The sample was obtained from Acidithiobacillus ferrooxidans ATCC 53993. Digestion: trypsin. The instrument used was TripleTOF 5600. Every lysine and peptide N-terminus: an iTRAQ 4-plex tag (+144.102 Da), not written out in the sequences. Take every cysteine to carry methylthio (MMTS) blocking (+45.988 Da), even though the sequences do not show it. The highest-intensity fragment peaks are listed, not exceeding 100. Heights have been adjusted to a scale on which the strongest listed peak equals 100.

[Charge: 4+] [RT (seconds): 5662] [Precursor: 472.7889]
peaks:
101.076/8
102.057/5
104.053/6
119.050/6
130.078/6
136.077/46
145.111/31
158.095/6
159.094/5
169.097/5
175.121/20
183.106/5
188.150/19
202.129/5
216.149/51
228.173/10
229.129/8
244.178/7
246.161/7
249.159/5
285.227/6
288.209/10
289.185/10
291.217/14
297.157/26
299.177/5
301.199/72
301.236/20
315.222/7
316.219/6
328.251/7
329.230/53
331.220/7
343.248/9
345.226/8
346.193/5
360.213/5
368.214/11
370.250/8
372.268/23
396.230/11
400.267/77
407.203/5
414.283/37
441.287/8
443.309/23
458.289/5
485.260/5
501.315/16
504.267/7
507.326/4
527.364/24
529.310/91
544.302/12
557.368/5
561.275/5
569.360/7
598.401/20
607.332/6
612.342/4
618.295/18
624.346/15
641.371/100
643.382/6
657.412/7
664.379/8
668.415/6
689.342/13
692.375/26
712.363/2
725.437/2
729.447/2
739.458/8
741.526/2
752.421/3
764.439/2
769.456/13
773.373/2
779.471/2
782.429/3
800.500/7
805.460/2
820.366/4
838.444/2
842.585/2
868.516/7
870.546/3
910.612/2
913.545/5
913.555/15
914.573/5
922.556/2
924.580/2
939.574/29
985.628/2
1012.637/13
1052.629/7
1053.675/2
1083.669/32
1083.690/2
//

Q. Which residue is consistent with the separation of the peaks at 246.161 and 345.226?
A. Taking the difference yields 99.065, in agreement with valine (V), residue mass 99.068.

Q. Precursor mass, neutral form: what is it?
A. 1887.126 Da, i.e. (m/z − 1.00728) × 4.

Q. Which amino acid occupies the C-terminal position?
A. The residue is arginine (R).

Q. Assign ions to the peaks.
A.
Y immonium: 136.077
y1-NH3: 158.095
internal-PA: 169.097
y1: 175.121
a1: 188.150
b1: 216.149
y2-NH3: 229.129
y2: 246.161
internal-PAQ: 297.157
a2: 301.236
b2: 329.230
y3: 345.226
a3: 372.268
b3: 400.267
internal-AVK: 443.309
a4: 501.315
b4: 529.310
y6-NH3: 624.346
y6: 641.371
a5: 664.379
b5: 692.375
b6: 805.460
y7: 913.555
y8: 1012.637
y9: 1083.669

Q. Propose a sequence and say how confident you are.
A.
  AIAEYLAVKPAQVAR (confidence 99%)

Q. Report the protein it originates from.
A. Uncharacterized protein (A4H96_03160, A0A179BP95), residues 34 to 48; number of other genes with the same peptide: 1.

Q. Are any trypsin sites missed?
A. No missed cleavages.

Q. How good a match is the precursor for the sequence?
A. Calc. m/z 472.7869, error +4.2 ppm.

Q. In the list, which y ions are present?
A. y1, y2, y3, y6, y7, y8 and y9.